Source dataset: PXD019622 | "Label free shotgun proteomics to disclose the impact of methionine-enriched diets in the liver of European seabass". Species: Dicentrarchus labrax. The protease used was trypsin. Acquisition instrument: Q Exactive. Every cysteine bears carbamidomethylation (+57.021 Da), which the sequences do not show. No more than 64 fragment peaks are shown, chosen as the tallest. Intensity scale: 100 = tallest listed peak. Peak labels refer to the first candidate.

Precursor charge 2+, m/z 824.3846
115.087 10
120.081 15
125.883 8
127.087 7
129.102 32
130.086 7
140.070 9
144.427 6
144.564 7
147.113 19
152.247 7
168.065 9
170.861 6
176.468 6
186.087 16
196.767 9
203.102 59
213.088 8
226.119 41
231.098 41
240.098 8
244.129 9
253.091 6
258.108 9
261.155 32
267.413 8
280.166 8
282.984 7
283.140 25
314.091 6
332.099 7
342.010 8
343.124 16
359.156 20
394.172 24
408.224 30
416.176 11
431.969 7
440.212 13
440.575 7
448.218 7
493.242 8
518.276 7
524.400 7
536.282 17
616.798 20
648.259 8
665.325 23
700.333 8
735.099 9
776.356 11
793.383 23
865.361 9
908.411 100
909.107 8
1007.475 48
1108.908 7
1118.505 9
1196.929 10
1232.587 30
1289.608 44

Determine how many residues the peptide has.
It contains 14 residues.

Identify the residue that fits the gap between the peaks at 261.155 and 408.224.
Delta = 147.069; match: phenylalanine (F) (residue mass 147.068).

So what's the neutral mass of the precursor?
1646.755 Da [(m/z − 1.00728) × 2].

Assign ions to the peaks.
- y1, 147.113
- y2, 261.155
- y3, 408.224
- y4, 536.282
- y5, 665.325
- y6, 793.383
- y7, 908.411
- y8, 1007.475
- y10, 1232.587
- y10^2, 616.798
- y11, 1289.608
- b2, 231.098
- b3, 359.156
- b4, 416.176
- y1-H2O, 129.102
- y1-NH3, 130.086
- y2-NH3, 244.129
- y6-NH3, 776.356
- y9-NH3, 1118.505
- y12-H2O^2, 700.333
- b2-H2O, 213.088
- a2, 203.102
- QG internal, 186.087
- PQ internal, 226.119
- EQ-H2O internal, 240.098
- EQ internal, 258.108
- QGP internal, 283.140
- PQVD internal, 440.212
- imm F, 120.081

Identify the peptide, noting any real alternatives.
TEQGPQVDQEQFNK (99%)